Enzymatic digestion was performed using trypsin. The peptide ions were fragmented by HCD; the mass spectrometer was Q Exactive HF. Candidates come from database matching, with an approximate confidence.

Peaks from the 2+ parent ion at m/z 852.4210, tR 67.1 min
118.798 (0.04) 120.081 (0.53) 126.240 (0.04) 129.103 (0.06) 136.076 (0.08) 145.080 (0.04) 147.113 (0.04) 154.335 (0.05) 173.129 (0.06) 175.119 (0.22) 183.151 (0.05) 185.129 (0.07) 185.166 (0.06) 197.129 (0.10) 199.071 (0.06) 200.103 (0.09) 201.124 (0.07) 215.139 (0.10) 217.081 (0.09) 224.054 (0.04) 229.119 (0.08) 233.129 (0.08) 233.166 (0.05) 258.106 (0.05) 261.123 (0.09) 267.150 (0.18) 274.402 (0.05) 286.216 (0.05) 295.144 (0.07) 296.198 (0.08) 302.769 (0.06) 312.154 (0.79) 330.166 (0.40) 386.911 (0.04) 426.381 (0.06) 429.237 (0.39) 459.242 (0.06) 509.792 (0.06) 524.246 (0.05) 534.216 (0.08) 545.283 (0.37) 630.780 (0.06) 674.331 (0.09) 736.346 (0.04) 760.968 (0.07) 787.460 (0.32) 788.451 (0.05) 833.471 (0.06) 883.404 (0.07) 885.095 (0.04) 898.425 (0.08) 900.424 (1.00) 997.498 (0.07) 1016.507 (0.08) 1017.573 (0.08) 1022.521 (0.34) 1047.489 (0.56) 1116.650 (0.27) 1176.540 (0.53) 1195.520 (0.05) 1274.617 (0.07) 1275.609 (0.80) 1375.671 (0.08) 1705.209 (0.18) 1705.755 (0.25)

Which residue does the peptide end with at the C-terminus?
It is arginine (R).

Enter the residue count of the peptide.
Residue count: 14.

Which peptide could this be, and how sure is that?
DTLVVEFPEEPSWR
Estimated probability: 99%

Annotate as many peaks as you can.
y1 175.119 | y4 545.283 | y5 674.331 | y7 900.424 | y8 1047.489 | y8 2+ 524.246 | y9 1176.540 | y10 1275.609 | b2 217.081 | b3 330.166 | b4 429.237 | y7-NH3 883.404 | b2-H2O 199.071 | b3-H2O 312.154 | int. TL-H2O 197.129 | int. VE-CO 201.124 | int. TL 215.139 | int. VE 229.119 | immonium F 120.081